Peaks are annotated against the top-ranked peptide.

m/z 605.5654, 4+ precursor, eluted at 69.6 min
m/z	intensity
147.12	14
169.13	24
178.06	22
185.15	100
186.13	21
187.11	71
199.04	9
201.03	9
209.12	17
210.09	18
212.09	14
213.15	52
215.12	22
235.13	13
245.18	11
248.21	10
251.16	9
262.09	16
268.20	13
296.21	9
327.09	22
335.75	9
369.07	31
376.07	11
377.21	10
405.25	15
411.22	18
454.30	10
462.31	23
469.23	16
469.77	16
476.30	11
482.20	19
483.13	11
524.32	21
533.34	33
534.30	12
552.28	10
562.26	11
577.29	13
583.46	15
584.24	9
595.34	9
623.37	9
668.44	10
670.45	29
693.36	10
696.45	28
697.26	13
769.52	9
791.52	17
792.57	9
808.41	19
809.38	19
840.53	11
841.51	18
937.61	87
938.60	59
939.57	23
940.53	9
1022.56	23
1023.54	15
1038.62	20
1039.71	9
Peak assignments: y1 = 147.12; y2 = 262.09; y4 = 462.31; y5 = 533.34; y6 = 670.45; y6^2+ = 335.75; y7 = 769.52; y8 = 840.53; y9 = 937.61; y10 = 1038.62; b2 = 213.15; y2-NH3 = 245.18; b3-H2O = 296.21; a2 = 185.15; y5 isotope = 534.30; y9 isotope = 938.60; y10 isotope = 1039.71
Proposed peptides:
* LVTLAC[Carbamidomethyl]HLPNDFTPAVHASLDK | 99%
Chemical formula: C108H171N29O32S | Share of listed intensity explained: 39% | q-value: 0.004 | Order not shown by the fragments: L1-V2, T3-F12, S19-L20

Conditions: Digestion: trypsin. MS/MS fragmentation: HCD. The fragment scans are low resolution (about ±0.5 m/z).